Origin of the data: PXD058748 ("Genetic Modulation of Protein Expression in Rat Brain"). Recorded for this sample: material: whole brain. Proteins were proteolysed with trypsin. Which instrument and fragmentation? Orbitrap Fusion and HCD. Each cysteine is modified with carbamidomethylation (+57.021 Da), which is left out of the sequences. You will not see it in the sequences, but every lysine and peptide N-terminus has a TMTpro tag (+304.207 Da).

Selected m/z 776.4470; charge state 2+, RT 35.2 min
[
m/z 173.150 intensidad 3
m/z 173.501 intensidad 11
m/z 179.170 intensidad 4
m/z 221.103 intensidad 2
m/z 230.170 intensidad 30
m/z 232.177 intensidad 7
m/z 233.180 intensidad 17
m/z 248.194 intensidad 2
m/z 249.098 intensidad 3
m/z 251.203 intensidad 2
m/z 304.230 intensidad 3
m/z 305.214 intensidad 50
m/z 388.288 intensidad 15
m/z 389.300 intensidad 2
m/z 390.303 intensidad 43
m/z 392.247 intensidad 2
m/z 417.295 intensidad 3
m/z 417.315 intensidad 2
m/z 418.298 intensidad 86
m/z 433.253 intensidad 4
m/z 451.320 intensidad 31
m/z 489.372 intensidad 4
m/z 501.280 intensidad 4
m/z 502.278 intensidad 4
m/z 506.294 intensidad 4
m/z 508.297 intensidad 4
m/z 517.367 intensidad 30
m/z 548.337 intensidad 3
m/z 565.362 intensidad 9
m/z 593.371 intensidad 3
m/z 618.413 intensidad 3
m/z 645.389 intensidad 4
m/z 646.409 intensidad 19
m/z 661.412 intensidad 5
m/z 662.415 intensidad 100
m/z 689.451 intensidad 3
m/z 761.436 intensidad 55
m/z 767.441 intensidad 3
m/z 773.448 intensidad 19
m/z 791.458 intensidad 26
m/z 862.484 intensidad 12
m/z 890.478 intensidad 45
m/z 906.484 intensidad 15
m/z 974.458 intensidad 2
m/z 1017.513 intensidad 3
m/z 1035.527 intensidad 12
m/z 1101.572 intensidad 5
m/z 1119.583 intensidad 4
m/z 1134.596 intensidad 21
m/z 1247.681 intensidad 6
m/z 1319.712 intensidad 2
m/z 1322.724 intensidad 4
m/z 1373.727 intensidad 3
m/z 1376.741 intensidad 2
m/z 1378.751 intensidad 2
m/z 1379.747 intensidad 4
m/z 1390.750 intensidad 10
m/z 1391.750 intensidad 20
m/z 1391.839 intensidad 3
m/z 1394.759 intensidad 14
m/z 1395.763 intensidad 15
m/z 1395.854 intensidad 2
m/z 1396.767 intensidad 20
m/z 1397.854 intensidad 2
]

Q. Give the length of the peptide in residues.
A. Peptide length = 8 residues.

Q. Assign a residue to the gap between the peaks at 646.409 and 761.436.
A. With a residue mass of 115.027, aspartate (D) matches the gap of 115.027.

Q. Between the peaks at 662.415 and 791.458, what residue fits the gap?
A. The gap comes to 129.043. The residue that fits is glutamate (E), residue mass 129.043.

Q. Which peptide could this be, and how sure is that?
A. IVEDEPNK, probability 0.99

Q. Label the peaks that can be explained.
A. 305.21 intact tag, 390.30 a1, 418.30 b1, 451.32 y1, 489.37 a2, 517.37 b2, 548.34 y2-NH3, 565.36 y2, 618.41 a3, 645.39 y3-NH3, 646.41 b3, 662.42 y3, 761.44 b4, 767.44 parent-H2O++, 773.45 y4-H2O, 791.46 y4, 862.48 a5, 890.48 b5, 906.48 y5, 1017.51 y6-H2O, 1035.53 y6, 1101.57 b7, 1134.60 y7

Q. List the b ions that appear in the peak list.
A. b1, b2, b3, b4, b5 and b7.

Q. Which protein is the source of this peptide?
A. Exportin-2 (Cse1l, A0ABK0L107), residues 76 to 83.

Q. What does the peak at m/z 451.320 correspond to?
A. The peak at m/z 451.320 is y1: the last residue (K), charge 1+.

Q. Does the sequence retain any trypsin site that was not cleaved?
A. Missed cleavages: none.